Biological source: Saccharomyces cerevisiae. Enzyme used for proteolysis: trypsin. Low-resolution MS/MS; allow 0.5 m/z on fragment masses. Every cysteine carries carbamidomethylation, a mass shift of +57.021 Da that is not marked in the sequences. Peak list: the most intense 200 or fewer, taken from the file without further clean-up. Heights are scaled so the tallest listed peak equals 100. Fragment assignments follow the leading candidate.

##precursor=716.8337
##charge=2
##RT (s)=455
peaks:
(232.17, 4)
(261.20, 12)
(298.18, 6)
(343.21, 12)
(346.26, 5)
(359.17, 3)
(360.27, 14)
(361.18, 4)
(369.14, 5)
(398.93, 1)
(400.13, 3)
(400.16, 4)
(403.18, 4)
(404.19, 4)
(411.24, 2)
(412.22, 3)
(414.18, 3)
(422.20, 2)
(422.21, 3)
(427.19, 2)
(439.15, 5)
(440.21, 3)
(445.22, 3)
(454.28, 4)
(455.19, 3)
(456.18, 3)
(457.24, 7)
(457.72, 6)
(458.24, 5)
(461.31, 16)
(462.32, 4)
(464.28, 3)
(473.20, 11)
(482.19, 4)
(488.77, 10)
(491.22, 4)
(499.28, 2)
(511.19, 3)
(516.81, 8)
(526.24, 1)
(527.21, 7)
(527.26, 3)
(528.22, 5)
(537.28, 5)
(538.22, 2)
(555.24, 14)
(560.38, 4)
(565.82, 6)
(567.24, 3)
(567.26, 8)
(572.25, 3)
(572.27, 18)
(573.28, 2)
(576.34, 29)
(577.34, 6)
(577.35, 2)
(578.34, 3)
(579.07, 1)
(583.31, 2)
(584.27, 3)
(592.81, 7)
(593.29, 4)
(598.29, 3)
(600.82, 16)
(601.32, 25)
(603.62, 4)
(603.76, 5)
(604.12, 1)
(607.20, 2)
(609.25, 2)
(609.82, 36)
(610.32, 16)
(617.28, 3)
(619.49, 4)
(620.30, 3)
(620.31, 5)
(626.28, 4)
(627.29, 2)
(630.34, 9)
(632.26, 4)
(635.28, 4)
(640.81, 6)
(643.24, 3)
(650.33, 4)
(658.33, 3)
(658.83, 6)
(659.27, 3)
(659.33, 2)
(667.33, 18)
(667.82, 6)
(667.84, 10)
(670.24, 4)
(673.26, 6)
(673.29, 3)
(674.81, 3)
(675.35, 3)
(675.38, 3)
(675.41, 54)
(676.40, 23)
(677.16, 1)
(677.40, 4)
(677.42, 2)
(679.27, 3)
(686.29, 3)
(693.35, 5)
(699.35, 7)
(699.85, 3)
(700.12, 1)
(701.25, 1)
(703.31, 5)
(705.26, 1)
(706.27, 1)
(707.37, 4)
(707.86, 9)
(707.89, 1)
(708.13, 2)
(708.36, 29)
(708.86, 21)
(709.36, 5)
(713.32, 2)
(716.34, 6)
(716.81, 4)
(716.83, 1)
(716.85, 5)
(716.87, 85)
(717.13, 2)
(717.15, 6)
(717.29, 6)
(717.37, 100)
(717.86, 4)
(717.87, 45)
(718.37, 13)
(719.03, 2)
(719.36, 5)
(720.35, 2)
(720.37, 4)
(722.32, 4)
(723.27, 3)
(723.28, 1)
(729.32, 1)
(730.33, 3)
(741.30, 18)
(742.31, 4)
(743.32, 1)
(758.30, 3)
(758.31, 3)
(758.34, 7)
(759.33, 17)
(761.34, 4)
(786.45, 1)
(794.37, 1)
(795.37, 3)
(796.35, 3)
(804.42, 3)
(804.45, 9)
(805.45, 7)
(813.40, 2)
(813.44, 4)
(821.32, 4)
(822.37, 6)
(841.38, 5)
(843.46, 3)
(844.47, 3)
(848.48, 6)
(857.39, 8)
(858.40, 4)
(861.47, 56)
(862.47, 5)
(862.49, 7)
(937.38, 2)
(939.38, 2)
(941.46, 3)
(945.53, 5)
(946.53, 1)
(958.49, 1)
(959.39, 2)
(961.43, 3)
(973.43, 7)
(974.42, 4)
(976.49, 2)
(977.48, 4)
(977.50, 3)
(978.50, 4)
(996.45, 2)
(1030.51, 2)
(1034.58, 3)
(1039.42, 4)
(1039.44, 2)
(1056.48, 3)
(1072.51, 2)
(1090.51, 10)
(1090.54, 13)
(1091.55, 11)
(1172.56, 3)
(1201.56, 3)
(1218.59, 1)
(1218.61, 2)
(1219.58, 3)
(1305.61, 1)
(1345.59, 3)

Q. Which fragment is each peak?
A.
261.20: y2
360.27: y3
461.31: y4
576.34: y5
675.41: y6
804.45: y7
861.47: y8
976.49: y9
488.77: y9^2
1090.54: y10
1218.61: y11
609.82: y11^2
667.33: y12^2
343.21: b3
457.24: b4
572.27: b5
758.34: b7
857.39: b8
1172.56: b11
786.45: y7-18
843.46: y8-18
844.47: y8-17
958.49: y9-18
1072.51: y10-18
1201.56: y11-17
439.15: b4-18
555.24: b5-17
741.30: b7-17
1056.48: b10-17
707.86: parent-18^2
361.18: y3 isotope
462.32: y4 isotope
573.28: b5 isotope
577.34: y5 isotope
676.40: y6 isotope
742.31: b7-17 isotope
858.40: b8 isotope
862.47: y8 isotope

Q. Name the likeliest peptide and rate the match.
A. VDQNDGEVDTVNK
Certainty: confident, 99%
Next best: none in contention